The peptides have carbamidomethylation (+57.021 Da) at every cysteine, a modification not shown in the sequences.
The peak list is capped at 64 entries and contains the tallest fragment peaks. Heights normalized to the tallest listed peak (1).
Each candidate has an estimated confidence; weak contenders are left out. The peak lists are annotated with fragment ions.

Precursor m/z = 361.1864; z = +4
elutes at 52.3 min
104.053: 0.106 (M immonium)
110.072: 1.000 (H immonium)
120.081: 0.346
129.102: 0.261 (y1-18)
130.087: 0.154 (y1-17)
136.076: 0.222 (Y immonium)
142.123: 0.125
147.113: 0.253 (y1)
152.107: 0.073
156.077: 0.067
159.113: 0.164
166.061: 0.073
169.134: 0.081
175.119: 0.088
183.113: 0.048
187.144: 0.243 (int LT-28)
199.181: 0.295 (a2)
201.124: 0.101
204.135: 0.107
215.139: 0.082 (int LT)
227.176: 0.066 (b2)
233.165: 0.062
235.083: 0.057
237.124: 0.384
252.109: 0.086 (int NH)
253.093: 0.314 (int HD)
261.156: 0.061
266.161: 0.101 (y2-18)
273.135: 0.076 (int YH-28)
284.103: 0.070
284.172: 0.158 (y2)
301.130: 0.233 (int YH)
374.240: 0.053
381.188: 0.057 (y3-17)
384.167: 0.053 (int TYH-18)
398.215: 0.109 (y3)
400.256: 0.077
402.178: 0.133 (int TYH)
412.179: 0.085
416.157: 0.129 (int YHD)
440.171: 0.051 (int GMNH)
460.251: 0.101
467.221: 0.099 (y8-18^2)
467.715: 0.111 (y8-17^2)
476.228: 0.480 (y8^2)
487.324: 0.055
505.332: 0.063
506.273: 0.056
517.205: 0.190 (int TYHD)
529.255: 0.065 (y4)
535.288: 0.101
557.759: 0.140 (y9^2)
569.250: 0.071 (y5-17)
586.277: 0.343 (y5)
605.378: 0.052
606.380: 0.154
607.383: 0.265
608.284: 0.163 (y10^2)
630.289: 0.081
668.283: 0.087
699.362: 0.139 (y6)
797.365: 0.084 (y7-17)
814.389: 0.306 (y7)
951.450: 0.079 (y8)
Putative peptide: ILTYHDIGMNHK
Reliability: 0.99
Alternatives: none
PTMs: none
Elemental formula: C64H100N18O18S
Calculated mass: 1440.7184 Da
Backbone bonds with an ion: 10 of 11
Species: Homo sapiens
Observed mass: 1440.716 Da
Order not shown by the fragments: none

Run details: Organism of origin: Homo sapiens. The sample: material: saliva; clinical group: healthy; fraction: 4. The method of fragmentation was HCD.